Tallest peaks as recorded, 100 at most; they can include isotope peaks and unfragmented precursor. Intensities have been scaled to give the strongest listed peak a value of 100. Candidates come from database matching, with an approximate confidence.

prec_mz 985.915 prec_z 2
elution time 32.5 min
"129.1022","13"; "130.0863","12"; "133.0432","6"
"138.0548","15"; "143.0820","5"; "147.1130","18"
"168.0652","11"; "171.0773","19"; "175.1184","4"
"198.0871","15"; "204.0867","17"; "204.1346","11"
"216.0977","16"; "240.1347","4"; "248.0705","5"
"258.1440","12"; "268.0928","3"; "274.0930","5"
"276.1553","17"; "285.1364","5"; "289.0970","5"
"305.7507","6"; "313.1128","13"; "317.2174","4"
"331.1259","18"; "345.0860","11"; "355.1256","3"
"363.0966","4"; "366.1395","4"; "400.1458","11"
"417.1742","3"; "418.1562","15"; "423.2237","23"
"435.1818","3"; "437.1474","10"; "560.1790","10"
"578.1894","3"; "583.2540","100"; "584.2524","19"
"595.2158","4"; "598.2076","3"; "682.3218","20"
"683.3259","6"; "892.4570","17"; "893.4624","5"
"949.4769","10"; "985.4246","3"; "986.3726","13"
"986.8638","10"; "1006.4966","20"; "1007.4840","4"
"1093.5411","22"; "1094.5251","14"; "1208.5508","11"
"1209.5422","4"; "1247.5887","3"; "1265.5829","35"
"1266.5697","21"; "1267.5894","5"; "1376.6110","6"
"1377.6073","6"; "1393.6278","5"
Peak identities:
y(1) +K 147.11
y(2) +E 276.16
y(3) +F 423.22
y(4) +C[Carbamidomethyl] 583.25
y(5) +V 682.32
y(7) +PL 892.46
y(8) +G 949.48
y(9) +G 1006.50
y(10) +S 1093.54
y(11) +D 1208.55
y(12) +G 1265.58
y(13) +Q 1393.63
b(2) +[Carbamidomethyl]-GT 216.10
b(3) +D 331.13
b(4) +S 418.16
b(5) +C[Carbamidomethyl] 578.19
y(1)-H2O 129.10
y(1)-NH3 130.09
y(2)-H2O 258.14
y(12)-H2O 1247.59
y(13)-NH3 1376.61
b(2)-H2O 198.09
b(3)-H2O 313.11
b(4)-H2O 400.15
b(5)-H2O 560.18
int(SC[Carbamidomethyl]) 248.07
int(C[Carbamidomethyl]Q) 289.10
int(DSC[Carbamidomethyl]-H2O) 345.09
int(DSC[Carbamidomethyl]) 363.10
int(C[Carbamidomethyl]FE) 437.15
C(cam) immonium 133.04
y(4) 13C 584.25
y(5) 13C 683.33
y(7) 13C 893.46
y(13)-NH3 13C 1377.61
Interpretation: [Carbamidomethyl]-GTDSC[Carbamidomethyl]QGDSGGPLVC[Carbamidomethyl]FEK
Certainty: 65%
Next best: something unlisted (confidence 35%)
Precursor neutral mass: 1969.815 Da

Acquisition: Sample origin: Homo sapiens. The study characterises the protein composition of HDL particles isolated from plasma of non-diabetic hemodialysis patients and compares it with HDL from healthy potential kidney donors. Label-free quantification identifies HDL proteins that are more or less abundant in hemodialysis patients. Recorded for this sample: material: HDL from plasma; clinical group: hemodialysis, non-diabetic. The enzyme used for digestion was trypsin. Instrument = Q Exactive.